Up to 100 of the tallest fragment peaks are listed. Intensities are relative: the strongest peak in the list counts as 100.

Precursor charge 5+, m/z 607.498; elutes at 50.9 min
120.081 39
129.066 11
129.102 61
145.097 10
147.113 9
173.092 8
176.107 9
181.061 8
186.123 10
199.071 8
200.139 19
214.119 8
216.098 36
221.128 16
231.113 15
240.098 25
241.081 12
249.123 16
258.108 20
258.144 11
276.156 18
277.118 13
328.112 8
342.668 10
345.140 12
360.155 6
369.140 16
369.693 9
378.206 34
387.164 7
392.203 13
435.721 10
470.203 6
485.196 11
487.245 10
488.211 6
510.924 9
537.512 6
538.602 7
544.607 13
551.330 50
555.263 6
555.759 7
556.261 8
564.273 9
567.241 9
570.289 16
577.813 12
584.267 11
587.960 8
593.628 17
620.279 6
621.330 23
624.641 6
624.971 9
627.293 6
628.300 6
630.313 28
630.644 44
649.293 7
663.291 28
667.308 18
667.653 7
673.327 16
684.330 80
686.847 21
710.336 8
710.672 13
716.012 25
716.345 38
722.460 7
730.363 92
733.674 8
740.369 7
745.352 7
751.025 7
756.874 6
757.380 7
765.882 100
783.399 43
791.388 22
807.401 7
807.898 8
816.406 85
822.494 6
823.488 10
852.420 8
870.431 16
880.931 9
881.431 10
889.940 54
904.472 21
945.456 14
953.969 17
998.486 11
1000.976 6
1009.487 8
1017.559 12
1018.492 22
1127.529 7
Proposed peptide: AKGPSENVSQEQFTASMSHLLKGNSEEK (confident)
Monoisotopic mass: 3032.4509 Da
Organism: Homo sapiens
Identified fragments:
m/z 147.113: y1
m/z 276.156: y2
m/z 663.291: y6
m/z 791.388: y7
m/z 904.472: y8
m/z 1017.559: y9
m/z 577.813: y10++
m/z 621.330: y11++
m/z 686.847: y12++
m/z 730.363: y13++
m/z 487.245: y13+++
m/z 765.882: y14++
m/z 510.924: y14+++
m/z 816.406: y15++
m/z 544.607: y15+++
m/z 889.940: y16++
m/z 593.628: y16+++
m/z 953.969: y17++
m/z 1018.492: y18++
m/z 751.025: y20+++
m/z 200.139: b2
m/z 221.128: b5++
m/z 570.289: b6
m/z 684.330: b7
m/z 342.668: b7++
m/z 783.399: b8
m/z 392.203: b8++
m/z 870.431: b9
m/z 435.721: b9++
m/z 998.486: b10
m/z 1127.529: b11
m/z 564.273: b11++
m/z 628.300: b12++
m/z 710.672: b20+++
m/z 129.102: y1-H2O
m/z 258.144: y2-H2O
m/z 756.874: y14-H2O++
m/z 807.401: y15-H2O++
m/z 807.898: y15-NH3++
m/z 880.931: y16-H2O++
m/z 881.431: y16-NH3++
m/z 1009.487: y18-H2O++
m/z 120.081: b3-H2O++
m/z 667.308: b7-NH3
m/z 852.420: b9-H2O
m/z 555.263: b11-H2O++
m/z 555.759: b11-NH3++
m/z 145.097: int. TA-CO
m/z 173.092: int. TA
m/z 186.123: int. KG
m/z 214.119: int. NV
m/z 216.098: int. SQ
m/z 231.113: int. FT-H2O
m/z 240.098: int. QE-H2O
m/z 249.123: int. FT
m/z 258.108: int. QE
m/z 345.140: int. SQE
m/z 556.261: b11-NH3++ iso1
m/z 757.380: y14-H2O++ iso1

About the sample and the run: Species of origin: Homo sapiens. Proteins were proteolysed with trypsin. Fragmentation used: HCD.